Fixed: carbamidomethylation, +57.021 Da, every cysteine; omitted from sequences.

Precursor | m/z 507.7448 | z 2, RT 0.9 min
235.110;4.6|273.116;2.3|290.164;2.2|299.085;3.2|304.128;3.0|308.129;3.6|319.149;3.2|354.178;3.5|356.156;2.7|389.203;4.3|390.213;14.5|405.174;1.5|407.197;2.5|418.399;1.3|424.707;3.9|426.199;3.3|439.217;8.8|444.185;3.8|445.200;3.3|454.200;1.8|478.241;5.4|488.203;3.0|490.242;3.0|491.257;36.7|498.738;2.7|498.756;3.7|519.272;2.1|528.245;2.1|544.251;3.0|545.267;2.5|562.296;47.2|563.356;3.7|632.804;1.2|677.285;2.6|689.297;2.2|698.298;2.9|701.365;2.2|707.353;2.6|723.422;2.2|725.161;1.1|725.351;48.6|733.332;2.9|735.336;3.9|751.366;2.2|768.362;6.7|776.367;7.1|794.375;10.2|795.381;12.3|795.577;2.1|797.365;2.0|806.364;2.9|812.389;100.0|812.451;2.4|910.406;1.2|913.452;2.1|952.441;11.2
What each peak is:
390.213  y(3)+
491.257  y(4)+
562.296  y(5)+
725.351  y(6)+
812.389  y(7)+
913.452  y(8)+
545.267  y(5)-NH3+
707.353  y(6)-H2O+
354.178  y(6)-H2O++
794.375  y(7)-H2O+
498.738  p-H2O++
235.110  int(YA)
Interpretation: TTSYATTNR
Match confidence: 99%
Modified residues: none
Theoretical neutral mass: 1013.4778 Da
Error: -2.7 ppm
Explained intensity: 64%
Bonds covered: 6 of 8
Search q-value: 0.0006
Stretches of unproven order: T7-R9

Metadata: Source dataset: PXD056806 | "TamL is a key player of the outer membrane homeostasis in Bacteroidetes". The origin of the sample is Flavobacterium johnsoniae. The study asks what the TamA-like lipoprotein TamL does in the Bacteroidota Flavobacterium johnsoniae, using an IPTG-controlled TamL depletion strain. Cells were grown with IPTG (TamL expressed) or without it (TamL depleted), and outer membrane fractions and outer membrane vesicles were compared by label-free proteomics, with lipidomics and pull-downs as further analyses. Conditions of this sample: medium: CYE medium. The peptides result from digestion with trypsin. MS/MS acquired on timsTOF Pro.